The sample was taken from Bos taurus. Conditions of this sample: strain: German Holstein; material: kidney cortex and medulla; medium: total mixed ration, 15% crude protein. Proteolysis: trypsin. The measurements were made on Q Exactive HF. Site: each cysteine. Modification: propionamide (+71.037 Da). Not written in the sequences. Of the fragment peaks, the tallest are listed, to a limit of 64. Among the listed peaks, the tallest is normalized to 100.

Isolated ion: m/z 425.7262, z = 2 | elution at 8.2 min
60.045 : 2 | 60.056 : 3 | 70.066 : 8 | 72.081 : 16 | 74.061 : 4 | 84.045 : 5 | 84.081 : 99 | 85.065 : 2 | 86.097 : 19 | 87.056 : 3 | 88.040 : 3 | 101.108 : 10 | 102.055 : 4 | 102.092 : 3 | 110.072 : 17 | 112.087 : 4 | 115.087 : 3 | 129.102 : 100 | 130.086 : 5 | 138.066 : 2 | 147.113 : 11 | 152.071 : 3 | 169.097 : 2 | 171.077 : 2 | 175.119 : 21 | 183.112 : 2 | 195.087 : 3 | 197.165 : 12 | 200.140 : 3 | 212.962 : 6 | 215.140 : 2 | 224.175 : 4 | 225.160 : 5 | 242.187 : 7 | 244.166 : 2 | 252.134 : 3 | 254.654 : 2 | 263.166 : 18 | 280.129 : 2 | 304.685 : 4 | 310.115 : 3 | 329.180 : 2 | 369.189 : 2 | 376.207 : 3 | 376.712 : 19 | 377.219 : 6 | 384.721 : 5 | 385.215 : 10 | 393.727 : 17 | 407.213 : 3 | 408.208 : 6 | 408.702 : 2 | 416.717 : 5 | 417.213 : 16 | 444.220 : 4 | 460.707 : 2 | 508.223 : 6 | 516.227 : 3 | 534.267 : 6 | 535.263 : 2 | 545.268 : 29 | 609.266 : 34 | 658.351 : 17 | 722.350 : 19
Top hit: KLTGM(+15.99)ER, probable
Explained intensity: 51% | Bonds covered: 4 of 6 | From protein: Spectrin beta chain (SPTBN1, A0A3Q1MXU7) | Residues: 997-1003 | Precursor neutral mass: 849.438 Da | Order not shown by the fragments: G4-E6
Fragment assignments:
| m/z | ion |
|---|---|
| 84.081 | Imm-K-NH3 |
| 609.266 | y5 |
| 545.268 | y5-CH4SO |
| 175.119 | y1 |
| 86.097 | Imm-L/I |
| 722.350 | y6 |
| 393.727 | parent-CH4SO++ |
| 658.351 | y6-CH4SO |
| 417.213 | parent-NH3++ |
| 101.108 | a1 |
| 242.187 | b2 |
| 508.223 | y4 |
| 416.717 | parent-H2O++ |
| 225.160 | b2-NH3 |
| 84.045 | Imm-E-H2O |
| 102.055 | Imm-E |
| 444.220 | y4-CH4SO |
| 112.087 | Imm-R-NH3 |
| 224.175 | b2-H2O |
| 74.061 | Imm-T |